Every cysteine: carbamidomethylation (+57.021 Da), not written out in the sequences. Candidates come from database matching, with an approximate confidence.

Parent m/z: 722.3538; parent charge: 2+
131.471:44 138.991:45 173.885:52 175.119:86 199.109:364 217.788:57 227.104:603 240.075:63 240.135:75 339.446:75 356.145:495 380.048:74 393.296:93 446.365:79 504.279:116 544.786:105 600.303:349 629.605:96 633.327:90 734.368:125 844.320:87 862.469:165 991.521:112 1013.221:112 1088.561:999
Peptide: PEEPEKTELSER
Estimated probability: 99%
Molecular formula: C60H98N16O25
Calculated monoisotopic mass: 1442.6889 Da
Mass error: +2.9 ppm
Backbone bonds with an ion: 8 of 11
Protein: Peptidylprolyl isomerase domain and WD repeat-containing protein 1 (PPWD1, Q96BP3)
Location: 19-30
Measured neutral mass: 1442.693 Da
Residues the ladder does not order: P1-E2, L9-E11
Fragment ions:
mz,ion
175.119,y1
199.109,a2
227.104,b2
356.145,b3
504.279,y4
544.786,y9^2
600.303,y10-H2O^2
633.327,y5
734.368,y6
862.469,y7
991.521,y8
1088.561,y9

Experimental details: Species sampled: Homo sapiens. Fragmentation method: HCD.